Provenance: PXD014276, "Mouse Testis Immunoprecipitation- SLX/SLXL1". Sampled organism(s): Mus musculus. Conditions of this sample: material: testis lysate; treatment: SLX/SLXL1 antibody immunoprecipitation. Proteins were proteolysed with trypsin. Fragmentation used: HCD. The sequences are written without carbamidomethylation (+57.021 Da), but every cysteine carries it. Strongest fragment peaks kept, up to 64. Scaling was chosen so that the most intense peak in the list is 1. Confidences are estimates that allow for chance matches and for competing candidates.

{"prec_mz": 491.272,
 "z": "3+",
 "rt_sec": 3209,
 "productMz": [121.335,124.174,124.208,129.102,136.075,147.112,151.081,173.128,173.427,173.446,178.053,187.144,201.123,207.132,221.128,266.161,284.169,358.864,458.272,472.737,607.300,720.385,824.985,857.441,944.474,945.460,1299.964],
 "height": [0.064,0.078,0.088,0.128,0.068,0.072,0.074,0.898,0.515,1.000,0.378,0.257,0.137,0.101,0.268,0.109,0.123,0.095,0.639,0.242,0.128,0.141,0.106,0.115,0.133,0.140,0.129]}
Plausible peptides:
- SLTLISHLEGHHK (99%)
Elemental formula: C65H106N20O19
Calculated monoisotopic mass: 1470.7943 Da
Intensity explained: 36%
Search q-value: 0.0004
Organism: Mus musculus
Order not fixed by the main ion series: S1-L2, T3-I5, E9-H11
Interpreted peaks: 173.13 = a2, 472.74 = y8++, 720.39 = y6, 201.12 = b2, 944.47 = y8, 129.10 = y1-H2O, 607.30 = y5, 284.17 = y2, 857.44 = y7, 266.16 = y2-H2O, 147.11 = y1